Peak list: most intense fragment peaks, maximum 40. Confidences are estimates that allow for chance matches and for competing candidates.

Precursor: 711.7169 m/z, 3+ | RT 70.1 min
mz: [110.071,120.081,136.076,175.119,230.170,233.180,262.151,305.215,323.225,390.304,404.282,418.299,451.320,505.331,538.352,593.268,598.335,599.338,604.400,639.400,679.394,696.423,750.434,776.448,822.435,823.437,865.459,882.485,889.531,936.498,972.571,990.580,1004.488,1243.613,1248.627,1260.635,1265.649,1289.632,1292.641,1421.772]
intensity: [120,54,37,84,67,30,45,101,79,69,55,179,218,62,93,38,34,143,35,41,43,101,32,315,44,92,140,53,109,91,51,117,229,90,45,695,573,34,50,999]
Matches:
1) [TMTpro]-VTVGDITC[Carbamidomethyl]TGEGTSK[TMTpro] | 0.99
Modified residues: a TMTpro tag on the N-terminus, carbamidomethylation on C8 and a TMTpro tag on K15; Monoisotopic mass: 2132.1280 Da; Mass error: +0.4 ppm; Explained intensity: 28%; Bonds covered: 11 of 14; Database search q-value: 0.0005; Organism: Rattus norvegicus; Order taken from the database: G4-D5, C8-T9, G10-E11
Peak annotations:
| m/z | ion |
|---|---|
| 305.215 | intact tag |
| 404.282 | b1+ |
| 451.320 | y1+ |
| 505.331 | b2+ |
| 538.352 | y2+ |
| 604.400 | b3+ |
| 639.400 | y3+ |
| 679.394 | y4-NH3+ |
| 696.423 | y4+ |
| 776.448 | b5+ |
| 865.459 | y6-NH3+ |
| 882.485 | y6+ |
| 889.531 | b6+ |
| 972.571 | b7-H2O+ |
| 990.580 | b7+ |

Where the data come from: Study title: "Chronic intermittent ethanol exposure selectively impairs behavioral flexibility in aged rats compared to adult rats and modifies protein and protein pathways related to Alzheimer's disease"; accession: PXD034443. Sample source (organism): Rattus norvegicus. Conditions of this sample: material: hippocampus; time: young adult (8 weeks old at start); tmt mix: ethanol gavage and water gavage rats; fraction: 1. Enzyme: trypsin. Spectrometer: Q Exactive HF.